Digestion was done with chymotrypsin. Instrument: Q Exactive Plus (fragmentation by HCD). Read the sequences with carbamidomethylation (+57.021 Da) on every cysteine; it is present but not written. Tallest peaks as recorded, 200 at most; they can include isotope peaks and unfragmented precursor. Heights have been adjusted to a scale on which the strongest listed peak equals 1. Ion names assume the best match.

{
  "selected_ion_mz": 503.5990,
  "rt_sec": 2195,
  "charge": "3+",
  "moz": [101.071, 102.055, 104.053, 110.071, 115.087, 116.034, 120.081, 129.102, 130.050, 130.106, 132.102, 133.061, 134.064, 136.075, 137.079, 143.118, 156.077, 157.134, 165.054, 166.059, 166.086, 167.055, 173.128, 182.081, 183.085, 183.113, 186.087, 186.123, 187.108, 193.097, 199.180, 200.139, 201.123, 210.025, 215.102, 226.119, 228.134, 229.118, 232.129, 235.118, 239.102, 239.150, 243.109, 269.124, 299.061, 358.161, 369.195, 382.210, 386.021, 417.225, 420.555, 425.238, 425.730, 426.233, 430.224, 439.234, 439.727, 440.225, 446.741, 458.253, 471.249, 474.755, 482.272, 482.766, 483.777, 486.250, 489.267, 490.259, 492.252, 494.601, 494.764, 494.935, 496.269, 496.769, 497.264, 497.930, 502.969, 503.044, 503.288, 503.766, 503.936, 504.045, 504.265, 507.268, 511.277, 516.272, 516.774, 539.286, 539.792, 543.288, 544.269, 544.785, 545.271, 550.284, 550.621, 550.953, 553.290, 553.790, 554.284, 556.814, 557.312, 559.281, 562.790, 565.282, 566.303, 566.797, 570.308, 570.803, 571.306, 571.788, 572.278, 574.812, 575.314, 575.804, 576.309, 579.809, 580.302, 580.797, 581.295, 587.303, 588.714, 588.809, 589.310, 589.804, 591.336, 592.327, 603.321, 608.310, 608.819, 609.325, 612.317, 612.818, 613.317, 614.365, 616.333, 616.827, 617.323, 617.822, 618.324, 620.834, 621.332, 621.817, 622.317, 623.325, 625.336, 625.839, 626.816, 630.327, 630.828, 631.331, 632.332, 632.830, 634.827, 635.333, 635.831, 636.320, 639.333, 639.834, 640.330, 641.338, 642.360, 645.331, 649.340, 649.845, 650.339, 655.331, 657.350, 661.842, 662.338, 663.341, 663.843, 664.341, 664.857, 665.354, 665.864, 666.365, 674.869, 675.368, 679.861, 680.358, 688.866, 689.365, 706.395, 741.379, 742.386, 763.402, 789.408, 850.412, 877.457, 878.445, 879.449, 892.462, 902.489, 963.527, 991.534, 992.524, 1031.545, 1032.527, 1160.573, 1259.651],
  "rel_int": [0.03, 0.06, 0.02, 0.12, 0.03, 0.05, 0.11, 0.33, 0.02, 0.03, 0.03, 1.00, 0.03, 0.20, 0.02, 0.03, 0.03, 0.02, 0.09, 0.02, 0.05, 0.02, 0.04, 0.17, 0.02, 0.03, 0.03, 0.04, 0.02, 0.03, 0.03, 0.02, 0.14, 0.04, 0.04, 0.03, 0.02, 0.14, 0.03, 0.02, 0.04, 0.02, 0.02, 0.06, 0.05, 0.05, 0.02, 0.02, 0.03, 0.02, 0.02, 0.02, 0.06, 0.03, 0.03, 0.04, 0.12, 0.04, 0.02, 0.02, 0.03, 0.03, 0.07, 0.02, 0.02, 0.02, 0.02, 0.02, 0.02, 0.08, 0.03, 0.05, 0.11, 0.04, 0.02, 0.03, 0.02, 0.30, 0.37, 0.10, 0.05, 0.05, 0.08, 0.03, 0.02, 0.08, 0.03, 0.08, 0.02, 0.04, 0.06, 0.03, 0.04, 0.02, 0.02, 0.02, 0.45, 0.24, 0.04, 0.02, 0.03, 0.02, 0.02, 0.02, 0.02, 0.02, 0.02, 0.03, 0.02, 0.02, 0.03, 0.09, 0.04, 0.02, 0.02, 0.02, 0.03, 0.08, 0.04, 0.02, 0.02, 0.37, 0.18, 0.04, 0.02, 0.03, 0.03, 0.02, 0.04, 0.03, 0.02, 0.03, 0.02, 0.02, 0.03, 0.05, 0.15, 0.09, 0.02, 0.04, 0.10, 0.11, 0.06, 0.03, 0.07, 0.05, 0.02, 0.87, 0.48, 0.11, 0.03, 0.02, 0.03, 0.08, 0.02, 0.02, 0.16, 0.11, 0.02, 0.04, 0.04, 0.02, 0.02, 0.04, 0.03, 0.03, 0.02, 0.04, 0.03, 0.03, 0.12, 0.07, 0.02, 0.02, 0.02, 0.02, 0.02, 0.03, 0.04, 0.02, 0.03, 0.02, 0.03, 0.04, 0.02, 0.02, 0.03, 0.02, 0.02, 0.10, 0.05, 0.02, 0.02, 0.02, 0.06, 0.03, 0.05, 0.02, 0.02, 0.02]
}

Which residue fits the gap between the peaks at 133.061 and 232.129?
The match is valine (V): gap 99.068, residue mass 99.068.

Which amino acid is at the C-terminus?
Asparagine [N].

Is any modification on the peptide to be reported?
No, there is none to report.

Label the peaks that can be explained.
{"133.061": "y1", "232.129": "y2", "229.118": "b2", "358.161": "b3", "471.249": "b4", "878.445": "b7", "439.727": "b7++", "991.534": "b8", "496.269": "b8++", "553.290": "b9++", "588.809": "b10++", "639.333": "b11++", "688.866": "b12++", "116.034": "y1-NH3", "215.102": "y2-NH3", "579.809": "b10-H2O++", "580.302": "b10-NH3++", "1259.651": "b11-H2O", "630.327": "b11-H2O++", "679.861": "b12-H2O++", "201.123": "a2", "186.087": "internal NA", "200.139": "internal LN-CO", "228.134": "internal LN", "102.055": "imm(E)", "110.071": "imm(H)", "134.064": "y1 isotope", "440.225": "b7++ isotope", "496.769": "b8++ isotope", "553.790": "b9++ isotope", "589.310": "b10++ isotope", "630.828": "b11-H2O++ isotope", "631.331": "b11-H2O++ 2nd isotope", "639.834": "b11++ isotope", "640.330": "b11++ 2nd isotope", "680.358": "b12-H2O++ isotope", "689.365": "b12++ isotope", "879.449": "b7 isotope"}

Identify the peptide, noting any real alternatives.
VEELNRHLNATVN (prob. 99%)

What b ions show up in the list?
b2, b3, b4, b7, b8, b9, b10, b11 and b12.

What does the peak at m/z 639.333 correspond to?
m/z 639.333, ion b11++, the first 11 residues (VEELNRHLNAT), charge 2+.

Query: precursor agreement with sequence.
The error is +0.6 ppm relative to the theoretical m/z of 503.5987.

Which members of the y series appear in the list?
y1 and y2.